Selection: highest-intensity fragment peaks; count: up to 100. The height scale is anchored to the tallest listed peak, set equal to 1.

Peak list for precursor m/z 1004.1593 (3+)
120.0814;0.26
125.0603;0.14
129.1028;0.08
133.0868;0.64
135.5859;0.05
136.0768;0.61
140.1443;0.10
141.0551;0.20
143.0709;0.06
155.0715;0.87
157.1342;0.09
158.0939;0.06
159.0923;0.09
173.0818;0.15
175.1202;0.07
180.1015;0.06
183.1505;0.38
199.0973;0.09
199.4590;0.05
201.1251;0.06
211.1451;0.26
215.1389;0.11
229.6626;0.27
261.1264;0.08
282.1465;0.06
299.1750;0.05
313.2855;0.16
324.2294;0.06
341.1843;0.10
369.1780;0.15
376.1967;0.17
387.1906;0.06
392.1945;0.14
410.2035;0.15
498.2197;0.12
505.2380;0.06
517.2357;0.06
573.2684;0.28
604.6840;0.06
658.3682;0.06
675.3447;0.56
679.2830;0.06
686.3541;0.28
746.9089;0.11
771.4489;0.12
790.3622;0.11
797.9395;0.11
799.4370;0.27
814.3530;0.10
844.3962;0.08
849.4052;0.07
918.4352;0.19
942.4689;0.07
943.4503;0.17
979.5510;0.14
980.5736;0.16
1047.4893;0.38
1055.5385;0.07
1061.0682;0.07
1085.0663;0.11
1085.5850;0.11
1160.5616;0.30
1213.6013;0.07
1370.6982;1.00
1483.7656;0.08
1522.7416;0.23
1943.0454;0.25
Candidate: ESGLEYYPPSQYLLPILEQDGIENSR
Confidence: 99%
PTMs: none; Precursor error: -1.6 ppm; Bonds covered: 12 of 25; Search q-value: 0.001; From protein: E3 ubiquitin-protein ligase LRSAM1 (LRSAM1, Q6UWE0); Location: 207-232; Taxon: Homo sapiens; Order not fixed by the main ion series: E1-L4, E5-Y7, P8-L13, P15-I16, G21-I22, N24-S25
Peak identities: Imm-Y (136.0768), y1-NH3 (158.0939), y1 (175.1202), internal PPS (282.1465), internal LLP (324.2294), b4-H2O (369.1780), y3 (376.1967), b4 (387.1906), internal PPSQ (410.2035), b5-H2O (498.2197), y4 (505.2380), internal PPSQY (573.2684), y6 (675.3447), internal PPSQYL (686.3541), y7 (790.3622), y8 (918.4352), y9 (1047.4893), y19^2 (1085.0663), y10 (1160.5616), y12 (1370.6982), y13 (1483.7656)

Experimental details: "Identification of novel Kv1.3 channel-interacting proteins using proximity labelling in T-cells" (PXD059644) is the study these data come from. Material from Homo sapiens was analysed. Sample conditions: strain: Jurkat clone E6-1; material: cells; medium: RPMI-1640 with 10% FBS. For digestion, trypsin was used. What were the spectra measured on? Q Exactive. The software merged each recognised isotope cluster into one peak at charge 1.